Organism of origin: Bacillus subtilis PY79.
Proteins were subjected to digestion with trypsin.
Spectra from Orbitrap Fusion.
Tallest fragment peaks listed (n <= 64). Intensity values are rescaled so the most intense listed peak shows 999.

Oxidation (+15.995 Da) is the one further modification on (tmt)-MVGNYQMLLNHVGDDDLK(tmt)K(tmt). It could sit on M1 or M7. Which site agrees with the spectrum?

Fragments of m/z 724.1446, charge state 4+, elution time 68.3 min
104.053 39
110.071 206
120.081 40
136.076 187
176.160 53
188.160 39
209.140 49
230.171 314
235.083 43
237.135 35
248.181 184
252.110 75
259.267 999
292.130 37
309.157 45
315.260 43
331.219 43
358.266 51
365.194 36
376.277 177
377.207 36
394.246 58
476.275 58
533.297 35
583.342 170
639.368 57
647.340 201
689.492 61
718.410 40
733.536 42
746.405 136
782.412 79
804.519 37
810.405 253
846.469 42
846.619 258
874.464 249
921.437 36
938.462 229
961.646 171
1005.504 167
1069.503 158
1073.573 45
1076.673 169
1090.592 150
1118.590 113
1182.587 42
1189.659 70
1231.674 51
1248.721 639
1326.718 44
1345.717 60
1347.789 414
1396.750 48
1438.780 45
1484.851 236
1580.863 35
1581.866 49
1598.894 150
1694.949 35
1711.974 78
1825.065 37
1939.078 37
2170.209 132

Answer: M1 ((tmt)-M(ox)VGNYQMLLNHVGDDDLK(tmt)K(tmt)). ion(s): b4+ at 647.340, b5+ at 810.405 and b6+ at 938.462 | fits: M1 | does not fit: M7.

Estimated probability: 0.99
Peak identities: 376.277: y1+, 733.536: y2+, 846.619: y3+, 961.646: y4+, 1076.673: y5+, 1248.721: y7+, 1347.789: y8+, 1484.851: y9+, 1598.894: y10+, 1711.974: y11+, 1825.065: y12+, 377.207: b1+, 476.275: b2+, 533.297: b3+, 647.340: b4+, 810.405: b5+, 938.462: b6+, 1069.503: b7+, 1182.587: b8+, 358.266: y1-H2O+, 1581.866: y10-NH3+, 1694.949: y11-NH3+, 1939.078: y13-NH3+, 583.342: b4-CH4SO+, 746.405: b5-CH4SO+, 874.464: b6-CH4SO+, 921.437: b6-NH3+, 1005.504: b7-CH4SO+, 1118.590: b8-CH4SO+, 1231.674: b9-CH4SO+, 1345.717: b10-CH4SO+, 782.412: a5+, 209.140: internal-HV-CO, 237.135: internal-HV, 252.110: internal-NH, 292.130: internal-YQ, 365.194: internal-LNH, 104.053: M immonium, 110.071: H immonium, 136.076: Y immonium, 230.171: whole tag